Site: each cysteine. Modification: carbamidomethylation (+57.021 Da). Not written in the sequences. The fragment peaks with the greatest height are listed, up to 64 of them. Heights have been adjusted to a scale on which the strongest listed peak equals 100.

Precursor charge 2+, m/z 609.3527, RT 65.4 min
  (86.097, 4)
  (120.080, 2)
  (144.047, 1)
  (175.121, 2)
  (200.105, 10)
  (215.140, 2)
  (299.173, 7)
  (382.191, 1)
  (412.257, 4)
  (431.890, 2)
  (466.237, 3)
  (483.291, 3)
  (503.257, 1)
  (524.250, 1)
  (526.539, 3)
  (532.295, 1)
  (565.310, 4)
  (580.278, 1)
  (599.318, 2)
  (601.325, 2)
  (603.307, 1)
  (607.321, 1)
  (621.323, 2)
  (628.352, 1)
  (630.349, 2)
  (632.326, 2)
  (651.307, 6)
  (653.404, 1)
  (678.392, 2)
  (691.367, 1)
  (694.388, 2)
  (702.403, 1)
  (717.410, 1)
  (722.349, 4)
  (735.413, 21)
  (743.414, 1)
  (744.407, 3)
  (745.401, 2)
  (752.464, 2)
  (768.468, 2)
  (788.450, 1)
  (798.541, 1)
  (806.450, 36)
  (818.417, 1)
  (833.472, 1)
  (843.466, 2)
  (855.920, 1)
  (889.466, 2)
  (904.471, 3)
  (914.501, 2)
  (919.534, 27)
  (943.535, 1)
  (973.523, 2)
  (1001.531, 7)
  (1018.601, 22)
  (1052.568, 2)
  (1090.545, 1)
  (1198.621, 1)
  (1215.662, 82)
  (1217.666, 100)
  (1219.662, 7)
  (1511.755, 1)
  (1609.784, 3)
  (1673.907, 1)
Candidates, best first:
  AQVIAGLVYQR - 99%
Modified residues: none
Matched intensity: 35%
Cleavages seen: 8 of 10
Peak labels: 806.45: y_7; 919.53: y_8; 1018.60: y_9; 735.41: y_6; 200.11: b_2; 299.17: b_3; 565.31: y_4; 412.26: b_4; 86.10: imm(L/I); 483.29: b_5; 466.24: y_3; 678.39: y_5; 175.12: y_1; 752.46: b_8; 653.40: b_7

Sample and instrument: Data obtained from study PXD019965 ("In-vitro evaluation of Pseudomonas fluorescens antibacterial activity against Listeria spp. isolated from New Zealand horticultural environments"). Source species: Pseudomonas fluorescens. Pseudomonas fluorescens isolates from an apple packhouse that inhibit Listeria on solid media were profiled by whole-cell lysate proteomics to compare secretion system proteins, especially the type VI secretion system, among strains. Four strains were analysed. Experimental condition: material: cells; medium: BHI broth; time: 24 h growth; extract: whole-cell lysate, tryptic digest. Proteins were cut into peptides with trypsin. Measurements were performed with TripleTOF 6600 as the instrument.